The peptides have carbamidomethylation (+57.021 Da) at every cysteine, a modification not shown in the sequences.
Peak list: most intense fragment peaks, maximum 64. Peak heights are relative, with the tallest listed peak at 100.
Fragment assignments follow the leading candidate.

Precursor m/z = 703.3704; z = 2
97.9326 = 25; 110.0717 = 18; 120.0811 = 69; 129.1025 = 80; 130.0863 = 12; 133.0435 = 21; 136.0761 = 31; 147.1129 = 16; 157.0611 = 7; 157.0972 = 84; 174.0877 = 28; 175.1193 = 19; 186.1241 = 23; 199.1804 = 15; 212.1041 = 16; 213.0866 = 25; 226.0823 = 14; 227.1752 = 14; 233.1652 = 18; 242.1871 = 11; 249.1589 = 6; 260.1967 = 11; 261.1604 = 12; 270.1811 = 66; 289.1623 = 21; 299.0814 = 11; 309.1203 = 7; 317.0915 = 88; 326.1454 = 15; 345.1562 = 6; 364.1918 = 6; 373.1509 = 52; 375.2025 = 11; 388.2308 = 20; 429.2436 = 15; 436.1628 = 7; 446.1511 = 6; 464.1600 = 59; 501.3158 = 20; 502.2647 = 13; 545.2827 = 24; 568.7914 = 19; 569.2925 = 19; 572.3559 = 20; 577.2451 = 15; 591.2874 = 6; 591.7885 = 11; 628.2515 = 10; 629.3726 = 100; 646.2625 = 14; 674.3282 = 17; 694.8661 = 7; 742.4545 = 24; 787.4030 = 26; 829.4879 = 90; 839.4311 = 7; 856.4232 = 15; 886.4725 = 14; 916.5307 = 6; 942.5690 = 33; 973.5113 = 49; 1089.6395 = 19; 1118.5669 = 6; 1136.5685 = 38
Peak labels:
* 175.1193 = y1
* 289.1623 = y2
* 388.2308 = y3
* 501.3158 = y4
* 572.3559 = y5
* 629.3726 = y6
* 742.4545 = y7
* 829.4879 = y8
* 942.5690 = y9
* 1089.6395 = y10
* 157.0611 = b1
* 317.0915 = b2
* 464.1600 = b3
* 577.2451 = b4
* 299.0814 = b2-H2O
* 446.1511 = b3-H2O
* 646.2625 = b5-H2O
* 436.1628 = a3
* 233.1652 = int FL-CO
* 261.1604 = int FL
* 120.0811 = F immonium
* 133.0435 = C(cam) immonium
First choice: (fo)-QCFLSLGALVNR
Reliability: 90%
Molecular formula: C61H100N18O18S; Monoisotopic mass: 1404.7184 Da; Error: +5.6 ppm; Cleavages seen: 11 of 11; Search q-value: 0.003; Precursor neutral mass: 1404.726 Da; Residues the ladder does not order: none

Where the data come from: Source organism: Nematostella vectensis. Protease used: trypsin. Instrument: Q Exactive, HCD.